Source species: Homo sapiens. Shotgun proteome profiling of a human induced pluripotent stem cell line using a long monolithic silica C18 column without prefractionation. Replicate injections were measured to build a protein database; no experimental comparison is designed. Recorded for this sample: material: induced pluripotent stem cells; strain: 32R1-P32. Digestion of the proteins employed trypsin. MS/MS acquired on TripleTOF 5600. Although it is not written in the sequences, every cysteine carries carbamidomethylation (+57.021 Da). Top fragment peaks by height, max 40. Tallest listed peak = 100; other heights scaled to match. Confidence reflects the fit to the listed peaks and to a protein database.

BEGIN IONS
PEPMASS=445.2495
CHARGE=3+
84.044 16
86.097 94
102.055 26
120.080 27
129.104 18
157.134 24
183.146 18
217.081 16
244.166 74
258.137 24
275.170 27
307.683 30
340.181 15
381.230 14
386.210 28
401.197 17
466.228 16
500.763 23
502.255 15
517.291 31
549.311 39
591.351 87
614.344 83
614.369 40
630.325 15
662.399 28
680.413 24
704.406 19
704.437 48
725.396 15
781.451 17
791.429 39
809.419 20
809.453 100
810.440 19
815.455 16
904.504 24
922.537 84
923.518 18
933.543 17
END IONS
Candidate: AIDTTQLFSLPK
Match probability: 90%
Precursor mass error: -1.7 ppm; Bonds covered: 5 of 11; From protein: Phosphoenolpyruvate carboxykinase [GTP], mitochondrial (PCK2, Q16822); Protein positions: 589-600; Taxon: Homo sapiens; Stretches of unproven order: A1-T4, F8-L10, P11-K12
Identified fragments: 84.044 -> imm(Q-NH3) | 86.097 -> imm(L/I) | 120.080 -> imm(F) | 129.104 -> y1-H2O | 157.134 -> a2 | 244.166 -> y2 | 502.255 -> b5 | 591.351 -> y5 | 704.437 -> y6 | 933.543 -> y8